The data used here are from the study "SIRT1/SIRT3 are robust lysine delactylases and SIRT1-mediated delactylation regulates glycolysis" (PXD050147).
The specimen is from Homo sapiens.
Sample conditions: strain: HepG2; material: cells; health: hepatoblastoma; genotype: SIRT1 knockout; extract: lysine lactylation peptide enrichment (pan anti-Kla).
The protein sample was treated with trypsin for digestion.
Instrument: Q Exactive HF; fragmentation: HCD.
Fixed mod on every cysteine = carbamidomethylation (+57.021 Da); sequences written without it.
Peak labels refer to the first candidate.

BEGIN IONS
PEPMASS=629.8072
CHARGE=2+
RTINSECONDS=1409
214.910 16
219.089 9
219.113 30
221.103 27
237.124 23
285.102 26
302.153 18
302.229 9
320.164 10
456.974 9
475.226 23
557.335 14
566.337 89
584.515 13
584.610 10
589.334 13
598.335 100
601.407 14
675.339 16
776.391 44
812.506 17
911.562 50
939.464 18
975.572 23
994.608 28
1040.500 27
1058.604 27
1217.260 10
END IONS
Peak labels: 475.226 y4, 675.339 y5, 776.391 y6, 939.464 y7, 1040.500 y8, 219.113 b2, 320.164 b3, 302.153 b3-H2O
Suggested sequence: FATYTK(+72.02)ENGR (confidence 90%)
PTMs: lactylation on K6 | Calculated mass: 1257.5990 Da | Precursor mass error: +0.7 ppm | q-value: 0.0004 | Protein match: Lysine-specific demethylase 3B (KDM3B, Q7LBC6) | Species: Homo sapiens | Measured neutral mass: 1257.600 Da